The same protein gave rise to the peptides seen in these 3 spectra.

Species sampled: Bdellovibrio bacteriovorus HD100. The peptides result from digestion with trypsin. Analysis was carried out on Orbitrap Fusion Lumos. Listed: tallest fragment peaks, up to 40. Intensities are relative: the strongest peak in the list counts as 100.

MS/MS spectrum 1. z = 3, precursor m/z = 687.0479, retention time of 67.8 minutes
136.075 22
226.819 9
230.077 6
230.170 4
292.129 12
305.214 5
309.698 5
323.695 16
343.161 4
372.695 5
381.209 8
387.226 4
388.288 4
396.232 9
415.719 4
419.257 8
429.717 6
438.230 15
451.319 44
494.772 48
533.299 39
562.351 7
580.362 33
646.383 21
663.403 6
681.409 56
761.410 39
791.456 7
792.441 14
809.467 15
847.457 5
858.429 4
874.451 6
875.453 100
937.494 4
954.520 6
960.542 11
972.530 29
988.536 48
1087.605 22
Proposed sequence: (tmtpro)-NNLDNLVYQTEK(tmtpro) (secure, 99%)
Matched peaks: Imm-Y (136.08), int(DN) (230.08), int(YQ) (292.13), whole tag (305.21), int(NLD) (343.16), y4-H2O++ (396.23), b1 (419.26), y1 (451.32), b2 (533.30), y2-H2O (562.35), y2 (580.36), b3 (646.38), y3-H2O (663.40), y3 (681.41), b4 (761.41), y4-H2O (791.46), y4-NH3 (792.44), y4 (809.47), a5 (847.46), b5-NH3 (858.43), b5 (875.45), y5-H2O (954.52), a6 (960.54), y5 (972.53), b6 (988.54), b7 (1087.61)

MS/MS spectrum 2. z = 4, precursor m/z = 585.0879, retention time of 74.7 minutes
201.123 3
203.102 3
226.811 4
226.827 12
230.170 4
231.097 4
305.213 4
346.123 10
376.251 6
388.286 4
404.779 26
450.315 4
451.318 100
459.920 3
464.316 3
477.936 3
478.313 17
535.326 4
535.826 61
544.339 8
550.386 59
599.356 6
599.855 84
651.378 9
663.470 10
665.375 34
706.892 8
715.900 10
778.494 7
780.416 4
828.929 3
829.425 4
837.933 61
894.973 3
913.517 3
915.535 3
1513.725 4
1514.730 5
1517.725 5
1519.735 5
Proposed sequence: (tmtpro)-AK(tmtpro)FDQMTEDLVK(tmtpro) (secure, 99%)
Matched peaks: int(TE-CO) (203.10), int(TE) (231.10), whole tag (305.21), int(TED) (346.12), b1 (376.25), b2++ (404.78), y1 (451.32), b3++ (478.31), b4++ (535.83), y2 (550.39), b5++ (599.86), y3 (663.47), b6++ (665.38), b7-H2O++ (706.89), b7++ (715.90), y4 (778.49), b8++ (780.42), b9-H2O++ (828.93), b9-NH3++ (829.43), b9++ (837.93)

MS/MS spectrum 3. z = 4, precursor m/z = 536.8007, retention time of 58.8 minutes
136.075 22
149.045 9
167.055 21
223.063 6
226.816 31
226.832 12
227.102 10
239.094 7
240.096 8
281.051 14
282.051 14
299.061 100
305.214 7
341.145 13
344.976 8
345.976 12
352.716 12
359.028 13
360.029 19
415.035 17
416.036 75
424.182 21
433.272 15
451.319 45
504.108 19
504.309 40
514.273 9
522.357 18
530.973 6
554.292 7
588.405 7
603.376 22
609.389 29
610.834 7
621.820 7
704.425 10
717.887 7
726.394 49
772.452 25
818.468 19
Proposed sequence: (tmtpro)-QAVTNPENTIYSAK(tmtpro) (secure, 99%)
Matched peaks: Imm-Y (136.08), whole tag (305.21), int(NPE) (341.15), b1 (433.27), y1 (451.32), b2 (504.31), y2 (522.36), b3 (603.38), y3 (609.39), b4 (704.43), y4 (772.45), b5 (818.47)

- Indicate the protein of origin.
  Chaperone protein DnaK (dnaK, Q6MNF8).

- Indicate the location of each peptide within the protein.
  QAVTNPENTIYSAK (57-70), AKFDQMTEDLVK (295-306), NNLDNLVYQTEK (529-540).

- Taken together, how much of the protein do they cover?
  The coverage comes to 38 of 637 residues, or 6%.